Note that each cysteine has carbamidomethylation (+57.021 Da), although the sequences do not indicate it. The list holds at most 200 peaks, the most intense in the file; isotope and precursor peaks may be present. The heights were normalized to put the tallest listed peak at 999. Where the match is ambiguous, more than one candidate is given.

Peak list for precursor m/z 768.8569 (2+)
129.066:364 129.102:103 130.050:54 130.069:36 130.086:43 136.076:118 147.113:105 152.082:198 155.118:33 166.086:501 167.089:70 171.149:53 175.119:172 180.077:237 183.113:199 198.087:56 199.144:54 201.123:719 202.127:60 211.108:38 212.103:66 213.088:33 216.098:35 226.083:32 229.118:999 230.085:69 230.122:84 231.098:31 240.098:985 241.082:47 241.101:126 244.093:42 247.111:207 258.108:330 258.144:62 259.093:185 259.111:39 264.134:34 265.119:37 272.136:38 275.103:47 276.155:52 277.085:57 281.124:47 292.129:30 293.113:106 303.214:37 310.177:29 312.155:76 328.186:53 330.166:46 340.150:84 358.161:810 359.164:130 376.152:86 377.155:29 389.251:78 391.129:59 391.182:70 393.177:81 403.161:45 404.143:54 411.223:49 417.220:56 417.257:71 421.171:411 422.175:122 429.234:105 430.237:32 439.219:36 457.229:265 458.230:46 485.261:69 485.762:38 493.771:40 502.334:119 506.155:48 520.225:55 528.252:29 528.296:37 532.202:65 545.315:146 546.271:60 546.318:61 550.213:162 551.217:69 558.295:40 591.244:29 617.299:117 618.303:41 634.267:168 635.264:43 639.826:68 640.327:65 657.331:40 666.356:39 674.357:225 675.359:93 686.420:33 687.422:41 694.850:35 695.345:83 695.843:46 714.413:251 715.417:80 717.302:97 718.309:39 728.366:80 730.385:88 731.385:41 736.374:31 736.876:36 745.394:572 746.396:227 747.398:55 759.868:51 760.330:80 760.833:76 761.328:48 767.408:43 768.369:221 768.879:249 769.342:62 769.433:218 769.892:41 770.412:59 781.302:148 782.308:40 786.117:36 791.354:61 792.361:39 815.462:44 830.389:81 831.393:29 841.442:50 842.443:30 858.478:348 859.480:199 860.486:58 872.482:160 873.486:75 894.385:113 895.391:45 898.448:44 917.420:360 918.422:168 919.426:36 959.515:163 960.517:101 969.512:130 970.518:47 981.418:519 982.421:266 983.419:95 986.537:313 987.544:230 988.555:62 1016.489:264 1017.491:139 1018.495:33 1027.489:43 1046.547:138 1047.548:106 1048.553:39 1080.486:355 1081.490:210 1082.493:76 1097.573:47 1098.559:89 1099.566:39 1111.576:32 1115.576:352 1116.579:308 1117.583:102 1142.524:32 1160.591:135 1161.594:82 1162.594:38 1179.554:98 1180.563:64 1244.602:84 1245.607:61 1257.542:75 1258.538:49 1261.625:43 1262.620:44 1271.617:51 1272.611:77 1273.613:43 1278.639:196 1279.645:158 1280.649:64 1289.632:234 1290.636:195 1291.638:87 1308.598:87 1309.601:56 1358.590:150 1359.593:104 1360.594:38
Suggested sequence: VEEVVSLM(+15.99)NEDEK
How sure: 0.99
Mods: oxidation on M8; Calculated mass: 1535.7025 Da; Error: -2.1 ppm; Matched intensity: 33%; Cleavages seen: 11 of 12; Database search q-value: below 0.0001; Protein match: Inhibitor of nuclear factor kappa-B kinase subunit beta (IKBKB, O14920); Organism: Homo sapiens; Precursor neutral mass: 1535.699 Da; Stretches of unproven order: V1-E2
Annotation: y1-H2O = 129.10, y1-NH3 = 130.09, y1 = 147.11, a2 = 201.12, a2 isotope = 202.13, b2-H2O = 211.11, b2 = 229.12, b2 isotope = 230.12, y2-H2O = 258.14, y2 = 276.16, int. EVV-H2O = 310.18, int. EVV = 328.19, a3 = 330.17, b3-H2O = 340.15, b3 = 358.16, b3 isotope = 359.16, int. M(+15.99)NE = 391.13, y3 = 391.18, a4 = 429.23, a4 isotope = 430.24, b4-H2O = 439.22, b4 = 457.23, b4 isotope = 458.23, int. M(+15.99)NED = 506.16, y4 = 520.23, y5 = 634.27, y6-CH4SO = 717.30, y6-CH4SO isotope = 718.31, y6 = 781.30, y6 isotope = 782.31, y7-CH4SO = 830.39, y7-CH4SO isotope = 831.39, y7 = 894.39, y7 isotope = 895.39, y8-CH4SO = 917.42, y8-CH4SO isotope = 918.42, y8-CH4SO 2nd isotope = 919.43, y8 = 981.42, y8 isotope = 982.42, y8 2nd isotope = 983.42, y9-CH4SO = 1016.49, y9-CH4SO isotope = 1017.49, y9-CH4SO 2nd isotope = 1018.50, y9 = 1080.49, y9 isotope = 1081.49, y9 2nd isotope = 1082.49, y10 = 1179.55, y10 isotope = 1180.56, y11-CH4SO = 1244.60, y11-CH4SO isotope = 1245.61, y11 = 1308.60, y11 isotope = 1309.60

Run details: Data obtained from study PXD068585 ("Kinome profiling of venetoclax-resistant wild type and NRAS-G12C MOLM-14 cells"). organism=Homo sapiens. Sample conditions: strain: MOLM-14; material: cells; genotype: NRAS G12C; extract: multiplexed kinase inhibitor bead enrichment. For digestion, trypsin was used. Instrument used: Q Exactive HF. Fragmentation used: HCD.